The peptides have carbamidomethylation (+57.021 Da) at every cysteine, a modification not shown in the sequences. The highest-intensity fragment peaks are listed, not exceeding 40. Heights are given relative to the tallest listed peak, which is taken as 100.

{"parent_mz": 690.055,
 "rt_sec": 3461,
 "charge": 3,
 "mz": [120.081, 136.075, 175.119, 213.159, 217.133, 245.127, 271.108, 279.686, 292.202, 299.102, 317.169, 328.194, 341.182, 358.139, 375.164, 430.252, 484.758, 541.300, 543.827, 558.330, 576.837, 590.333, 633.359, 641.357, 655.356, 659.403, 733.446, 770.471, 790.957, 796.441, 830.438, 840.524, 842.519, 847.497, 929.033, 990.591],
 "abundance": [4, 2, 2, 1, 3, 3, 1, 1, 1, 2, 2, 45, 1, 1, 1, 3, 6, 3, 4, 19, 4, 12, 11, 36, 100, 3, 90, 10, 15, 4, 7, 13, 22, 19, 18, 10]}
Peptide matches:
- NPYIDPINILQTEILRR 90%
Modifications: none; Elemental formula: C93H154N26O27; Backbone bonds with an ion: 5 of 16; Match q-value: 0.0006; Precursor neutral mass: 2067.143 Da; Stretches of unproven order: N1-P2, P6-R16
Ion assignments: 136.075 immonium Y, 175.119 y1, 358.139 b3-NH3, 375.164 b3, 733.446 y12++, 790.957 y13++, 847.497 y14++, 929.033 y15++

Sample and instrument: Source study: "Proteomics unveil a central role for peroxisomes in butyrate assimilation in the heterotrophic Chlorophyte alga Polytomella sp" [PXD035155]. The sample was prepared from Polytomella sp. SAG 198.80. Recorded for this sample: strain: SAG 198.80; material: cells; medium: HBP medium with butyrate (1 gC/L); time: exponential growth phase. For digestion, trypsin was used. What were the spectra measured on? Q Exactive HF.